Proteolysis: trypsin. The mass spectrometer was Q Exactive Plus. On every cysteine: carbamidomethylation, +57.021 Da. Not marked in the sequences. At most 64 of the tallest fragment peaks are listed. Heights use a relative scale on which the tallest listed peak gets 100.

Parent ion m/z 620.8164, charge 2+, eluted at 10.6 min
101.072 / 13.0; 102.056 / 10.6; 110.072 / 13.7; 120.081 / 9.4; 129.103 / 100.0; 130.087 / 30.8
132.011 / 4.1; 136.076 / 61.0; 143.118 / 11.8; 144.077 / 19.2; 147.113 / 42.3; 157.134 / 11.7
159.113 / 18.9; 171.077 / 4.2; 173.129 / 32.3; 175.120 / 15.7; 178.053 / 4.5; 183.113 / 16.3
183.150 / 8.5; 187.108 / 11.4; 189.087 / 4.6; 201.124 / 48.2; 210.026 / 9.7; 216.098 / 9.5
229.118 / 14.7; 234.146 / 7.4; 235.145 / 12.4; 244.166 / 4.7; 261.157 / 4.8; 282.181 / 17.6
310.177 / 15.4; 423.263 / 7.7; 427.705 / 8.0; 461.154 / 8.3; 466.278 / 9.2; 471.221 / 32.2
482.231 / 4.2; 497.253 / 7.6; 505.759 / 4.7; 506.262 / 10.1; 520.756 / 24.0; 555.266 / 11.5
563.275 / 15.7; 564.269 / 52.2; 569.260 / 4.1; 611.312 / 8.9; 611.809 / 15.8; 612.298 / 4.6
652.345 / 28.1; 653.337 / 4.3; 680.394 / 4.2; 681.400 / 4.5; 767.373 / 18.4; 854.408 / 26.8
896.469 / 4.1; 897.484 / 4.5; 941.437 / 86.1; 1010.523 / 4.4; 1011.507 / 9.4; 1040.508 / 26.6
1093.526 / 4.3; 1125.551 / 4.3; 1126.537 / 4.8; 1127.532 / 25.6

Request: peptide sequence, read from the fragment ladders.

In neutral form, the 2+ precursor at m/z 620.8164 has a mass of 1239.618 Da.

Starting from water plus a proton (19.018), the y series reads from the C-terminus:
y1 175.120: +156.102 = R
y3 466.278: +291.158 = possibly K + Y
y 652.345: +186.067 = possibly W, or A + D, or E + G
y 767.373: +115.028 = D
y 854.408: +87.035 = S
y 941.437: +87.029 = S
y 1040.508: +99.071 = V
y 1127.532: +87.024 = S
Intact peptide (MH+) less the final y ion: 113.09 = L/I

The steps fix LSVSSD{186.067}{291.158}R, where a mass stands for residues that they leave open. Each L may be isoleucine.

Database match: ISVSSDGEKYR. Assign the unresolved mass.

Gap 186.067 -> GE (186.064)
Gap 291.158 -> KY (291.158)
The whole peptide comes to 1239.610 Da, against 1239.618 measured.

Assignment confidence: almost certain, 99%
Ions assigned: imm. E = 102.056 | imm. Y = 136.076 | int SV-CO = 159.113 | a2 = 173.129 | y1 = 175.120 | b2-H2O = 183.113 | int SV = 187.108 | b2 = 201.124 | b3-H2O = 282.181 | y7^2+ = 427.705 | y3 = 466.278 | y8^2+ = 471.221 | y9^2+ = 520.756 | y10-H2O^2+ = 555.266 | y10^2+ = 564.269 | prec-H2O^2+ = 611.809 | prec-NH3^2+ = 612.298 | y5 = 652.345 | y6 = 767.373 | y7 = 854.408 | y8 = 941.437 | y9 = 1040.508 | y10 = 1127.532